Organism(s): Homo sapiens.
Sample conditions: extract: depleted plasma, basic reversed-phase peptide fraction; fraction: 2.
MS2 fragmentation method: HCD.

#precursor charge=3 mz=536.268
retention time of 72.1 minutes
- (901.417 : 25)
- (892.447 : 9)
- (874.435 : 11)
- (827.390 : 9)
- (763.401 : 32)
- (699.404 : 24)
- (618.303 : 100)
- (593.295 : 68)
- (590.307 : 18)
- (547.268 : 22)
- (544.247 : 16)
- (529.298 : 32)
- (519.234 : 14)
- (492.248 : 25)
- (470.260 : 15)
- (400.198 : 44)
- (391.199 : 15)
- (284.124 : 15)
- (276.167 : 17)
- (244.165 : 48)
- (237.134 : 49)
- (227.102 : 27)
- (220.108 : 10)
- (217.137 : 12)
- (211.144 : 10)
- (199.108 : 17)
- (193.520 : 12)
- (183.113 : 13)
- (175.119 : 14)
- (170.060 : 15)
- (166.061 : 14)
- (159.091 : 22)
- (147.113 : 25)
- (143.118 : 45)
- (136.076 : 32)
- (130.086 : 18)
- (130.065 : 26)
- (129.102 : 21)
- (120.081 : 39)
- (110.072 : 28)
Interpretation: VHYFAPEGLTTM[Oxidation]PK
Certainty: 99%
Next best: none in contention
Modifications: oxidation on M12; Intensity explained: 75%; Organism: Homo sapiens
Marked peaks:
- (901.417 : 25) <b8>
- (892.447 : 9) <y8>
- (874.435 : 11) <y8-H2O>
- (827.390 : 9) <unknown>
- (763.401 : 32) <y7>
- (699.404 : 24) <y7-CH4SO>
- (618.303 : 100) <b5>
- (593.295 : 68) <y5>
- (590.307 : 18) <a5>
- (547.268 : 22) <b4>
- (544.247 : 16) <unknown>
- (529.298 : 32) <y5-CH4SO>
- (519.234 : 14) <int HYFA>
- (492.248 : 25) <y4>
- (470.260 : 15) <unknown>
- (400.198 : 44) <b3>
- (391.199 : 15) <y3>
- (284.124 : 15) <int PEG>
- (276.167 : 17) <unknown>
- (244.165 : 48) <y2>
- (237.134 : 49) <b2>
- (227.102 : 27) <int PE>
- (220.108 : 10) <unknown>
- (217.137 : 12) <unknown>
- (211.144 : 10) <unknown>
- (199.108 : 17) <int PE-CO>
- (193.520 : 12) <unknown>
- (183.113 : 13) <unknown>
- (175.119 : 14) <unknown>
- (170.060 : 15) <unknown>
- (166.061 : 14) <unknown>
- (159.091 : 22) <unknown>
- (147.113 : 25) <y1>
- (143.118 : 45) <unknown>
- (136.076 : 32) <Imm-Y>
- (130.086 : 18) <y1-NH3>
- (130.065 : 26) <unknown>
- (129.102 : 21) <y1-H2O>
- (120.081 : 39) <Imm-F>
- (110.072 : 28) <Imm-H>